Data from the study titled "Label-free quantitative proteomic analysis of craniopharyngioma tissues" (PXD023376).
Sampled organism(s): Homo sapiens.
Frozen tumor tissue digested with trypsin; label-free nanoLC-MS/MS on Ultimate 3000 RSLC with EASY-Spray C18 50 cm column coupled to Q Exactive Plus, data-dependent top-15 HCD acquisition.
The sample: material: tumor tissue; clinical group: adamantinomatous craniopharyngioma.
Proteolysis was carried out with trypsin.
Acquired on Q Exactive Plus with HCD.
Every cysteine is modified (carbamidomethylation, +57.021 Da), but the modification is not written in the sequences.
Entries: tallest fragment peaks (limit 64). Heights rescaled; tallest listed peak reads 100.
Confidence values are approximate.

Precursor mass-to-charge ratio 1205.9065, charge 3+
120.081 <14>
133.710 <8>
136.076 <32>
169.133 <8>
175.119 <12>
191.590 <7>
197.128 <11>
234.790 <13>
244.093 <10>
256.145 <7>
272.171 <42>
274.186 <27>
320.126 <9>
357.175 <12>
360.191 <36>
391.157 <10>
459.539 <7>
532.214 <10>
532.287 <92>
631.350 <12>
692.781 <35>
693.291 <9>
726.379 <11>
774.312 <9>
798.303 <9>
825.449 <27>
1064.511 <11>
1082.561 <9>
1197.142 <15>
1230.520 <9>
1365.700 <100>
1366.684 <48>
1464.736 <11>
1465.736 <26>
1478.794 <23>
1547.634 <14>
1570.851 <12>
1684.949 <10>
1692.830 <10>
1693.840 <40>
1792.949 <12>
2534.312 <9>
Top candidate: M[Oxidation]PQEQGQMFQYYPVYMVLPWEQPQQTVPR selected as M+1 - speculative / MP[Oxidation]QEQGQMFQYYPVYMVLPWEQPQQTVPR selected as M+1 - speculative / MPQEQGQM[Oxidation]FQYYPVYMVLPWEQPQQTVPR selected as M+1 - speculative
Too few site-determining ions to place the modification firmly.
Species: Homo sapiens
Measured neutral mass: 3614.698 Da (M+1 peak)
Fragment matches (best match):
120.081 <14> <immonium F>
133.710 <8> <unassigned>
136.076 <32> <immonium Y>
169.133 <8> <unassigned>
175.119 <12> <y1>
191.590 <7> <unassigned>
197.128 <11> <unassigned>
234.790 <13> <unassigned>
244.093 <10> <unassigned>
256.145 <7> <unassigned>
272.171 <42> <y2>
274.186 <27> <unassigned>
320.126 <9> <unassigned>
357.175 <12> <unassigned>
360.191 <36> <int YPV>
391.157 <10> <unassigned>
459.539 <7> <unassigned>
532.214 <10> <unassigned>
532.287 <92> <unassigned>
631.350 <12> <unassigned>
692.781 <35> <unassigned>
693.291 <9> <unassigned>
726.379 <11> <unassigned>
774.312 <9> <unassigned>
798.303 <9> <b7-17>
825.449 <27> <y7>
1064.511 <11> <unassigned>
1082.561 <9> <y9>
1197.142 <15> <unassigned>
1230.520 <9> <unassigned>
1365.700 <100> <y11>
1366.684 <48> <unassigned>
1464.736 <11> <y23(2+)>
1465.736 <26> <unassigned>
1478.794 <23> <y12>
1547.634 <14> <b12>
1570.851 <12> <unassigned>
1684.949 <10> <unassigned>
1692.830 <10> <unassigned>
1693.840 <40> <unassigned>
1792.949 <12> <unassigned>
2534.312 <9> <unassigned>